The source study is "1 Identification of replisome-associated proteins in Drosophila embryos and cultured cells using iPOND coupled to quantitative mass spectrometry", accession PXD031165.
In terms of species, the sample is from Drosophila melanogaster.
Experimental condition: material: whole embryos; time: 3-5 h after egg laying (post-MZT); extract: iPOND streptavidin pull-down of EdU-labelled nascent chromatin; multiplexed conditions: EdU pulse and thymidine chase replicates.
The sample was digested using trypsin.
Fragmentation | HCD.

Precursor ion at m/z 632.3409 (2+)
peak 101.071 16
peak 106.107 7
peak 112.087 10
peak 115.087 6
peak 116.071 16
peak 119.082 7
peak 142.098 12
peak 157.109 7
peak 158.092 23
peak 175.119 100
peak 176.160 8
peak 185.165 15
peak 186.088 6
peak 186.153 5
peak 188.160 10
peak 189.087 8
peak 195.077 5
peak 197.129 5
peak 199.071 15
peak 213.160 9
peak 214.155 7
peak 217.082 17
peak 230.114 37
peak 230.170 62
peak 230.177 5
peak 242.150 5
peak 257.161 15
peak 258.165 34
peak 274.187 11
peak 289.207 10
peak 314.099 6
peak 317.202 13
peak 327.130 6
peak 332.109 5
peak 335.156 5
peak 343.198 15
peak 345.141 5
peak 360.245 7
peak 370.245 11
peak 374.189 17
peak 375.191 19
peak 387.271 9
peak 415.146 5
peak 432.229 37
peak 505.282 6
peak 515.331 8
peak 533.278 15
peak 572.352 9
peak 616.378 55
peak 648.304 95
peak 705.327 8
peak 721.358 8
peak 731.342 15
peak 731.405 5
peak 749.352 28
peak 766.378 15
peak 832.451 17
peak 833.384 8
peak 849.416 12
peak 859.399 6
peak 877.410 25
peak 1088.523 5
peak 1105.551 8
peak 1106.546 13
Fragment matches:
- 175.119: y1
- 648.304: b4
- 230.170: cleaved tag
- 616.378: y5
- 432.229: b2
- 230.114: int TQ
- 749.352: b5
- 877.410: b6
- 158.092: y1-NH3
- 832.451: y7
- 217.082: int DT
- 101.071: immonium Q
- 731.342: b5-H2O
- 257.161: y2-NH3
- 199.071: int DT-H2O
- 343.198: int TQL
- 533.278: b3
- 185.165: int LV-CO
- 317.202: b1
- 849.416: a6
- 274.187: y2
- 370.245: y3-NH3
- 289.207: a1
- 112.087: immonium R-NH3
- 213.160: int LV
- 387.271: y3
- 721.358: a5
- 189.087: int DT-CO
- 515.331: y4
- 214.155: int QL-CO
- 157.109: y1-H2O
- 314.099: int DTD-H2O
- 859.399: b6-H2O
- 505.282: a3
- 327.130: int DTQ-H2O
- 731.405: y6
- 242.150: int QL
- 345.141: int DTQ
- 332.109: int DTD
Sequence: (+229.16)-SDTDTQLVR
Confidence: firm
Mods: a TMT 6/10/11-plex tag on the N-terminus; Chemical formula: C49[13C]4H91N14[15N]O20; Calculated mass: 1262.6669 Da; Protein's organism: Drosophila melanogaster; Neutral mass: 1262.667 Da